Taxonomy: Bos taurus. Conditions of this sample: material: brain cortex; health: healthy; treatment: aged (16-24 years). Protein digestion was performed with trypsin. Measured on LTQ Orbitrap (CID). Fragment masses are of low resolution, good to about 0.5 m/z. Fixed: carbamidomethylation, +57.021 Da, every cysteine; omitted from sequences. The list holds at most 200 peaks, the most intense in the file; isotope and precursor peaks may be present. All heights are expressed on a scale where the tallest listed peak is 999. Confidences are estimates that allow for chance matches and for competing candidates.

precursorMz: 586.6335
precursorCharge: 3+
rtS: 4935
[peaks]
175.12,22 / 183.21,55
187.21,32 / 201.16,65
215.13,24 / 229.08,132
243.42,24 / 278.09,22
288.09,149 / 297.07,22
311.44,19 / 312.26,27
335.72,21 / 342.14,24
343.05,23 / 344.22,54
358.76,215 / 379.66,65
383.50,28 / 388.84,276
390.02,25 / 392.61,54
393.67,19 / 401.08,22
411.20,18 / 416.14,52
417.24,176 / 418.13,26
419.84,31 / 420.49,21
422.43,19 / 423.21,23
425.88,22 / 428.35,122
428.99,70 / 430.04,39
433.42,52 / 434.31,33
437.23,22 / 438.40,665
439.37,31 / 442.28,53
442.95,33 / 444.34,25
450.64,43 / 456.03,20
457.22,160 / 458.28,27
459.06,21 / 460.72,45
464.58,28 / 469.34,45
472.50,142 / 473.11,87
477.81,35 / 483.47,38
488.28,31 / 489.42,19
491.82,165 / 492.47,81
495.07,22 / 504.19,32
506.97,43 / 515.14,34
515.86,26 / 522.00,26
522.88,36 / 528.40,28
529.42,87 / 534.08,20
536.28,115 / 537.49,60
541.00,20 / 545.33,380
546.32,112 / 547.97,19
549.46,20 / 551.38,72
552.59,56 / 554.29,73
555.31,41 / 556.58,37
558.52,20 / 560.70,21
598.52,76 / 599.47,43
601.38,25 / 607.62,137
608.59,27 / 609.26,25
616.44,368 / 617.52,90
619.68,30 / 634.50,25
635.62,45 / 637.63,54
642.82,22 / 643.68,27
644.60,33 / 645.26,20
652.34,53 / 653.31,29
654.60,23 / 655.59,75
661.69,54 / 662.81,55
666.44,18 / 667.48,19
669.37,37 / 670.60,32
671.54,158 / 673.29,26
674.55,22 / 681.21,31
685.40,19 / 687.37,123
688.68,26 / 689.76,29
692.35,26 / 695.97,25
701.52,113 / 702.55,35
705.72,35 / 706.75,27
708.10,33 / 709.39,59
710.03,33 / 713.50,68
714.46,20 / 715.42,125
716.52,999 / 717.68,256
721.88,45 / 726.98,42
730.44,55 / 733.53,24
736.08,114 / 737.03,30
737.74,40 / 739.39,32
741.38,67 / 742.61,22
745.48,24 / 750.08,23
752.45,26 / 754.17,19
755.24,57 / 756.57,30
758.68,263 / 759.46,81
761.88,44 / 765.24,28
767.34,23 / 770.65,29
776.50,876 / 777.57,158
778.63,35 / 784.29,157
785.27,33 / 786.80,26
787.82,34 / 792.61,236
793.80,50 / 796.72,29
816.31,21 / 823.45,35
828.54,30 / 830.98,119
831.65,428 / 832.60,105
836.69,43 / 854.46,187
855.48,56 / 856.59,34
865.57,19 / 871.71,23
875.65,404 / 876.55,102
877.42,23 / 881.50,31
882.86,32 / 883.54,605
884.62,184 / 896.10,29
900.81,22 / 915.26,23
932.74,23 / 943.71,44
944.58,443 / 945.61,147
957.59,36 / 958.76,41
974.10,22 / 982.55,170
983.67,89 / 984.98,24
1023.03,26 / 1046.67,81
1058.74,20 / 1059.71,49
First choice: KSLDQDPVVCAQEIR (confidence 0.99)
Modified residues: only the fixed ones; Elemental formula: C73H124N22O26S; Precursor error: +0.5 ppm; Explained intensity: 40%; Backbone bonds with an ion: 11 of 14; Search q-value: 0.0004; Source protein: Heat shock protein 105 kDa (HSPH1, Q0IIM3); Position in protein: 773-787; Taxon: Bos taurus; Measured neutral mass: 1756.879 Da
Explained peaks: 175.12 = y1+; 288.09 = y2+; 388.84 = y6++; 417.24 = y3+; 418.13 = y3+ iso1; 438.40 = y7++; 444.34 = b4+; 491.82 = b9++; 536.28 = y9++; 545.33 = y4+; 546.32 = y4+ iso1; 607.62 = b11++; 616.44 = y5+; 617.52 = y5+ iso1; 671.54 = b12++; 687.37 = b6+; 715.42 = y12++; 736.08 = b13++; 776.50 = y6+; 777.57 = y6+ iso1; 784.29 = b7+; 785.27 = b7+ iso1; 792.61 = b14++; 875.65 = y7+; 876.55 = y7+ iso1; 883.54 = b8+; 884.62 = b8+ iso1; 982.55 = b9+; 983.67 = b9+ iso1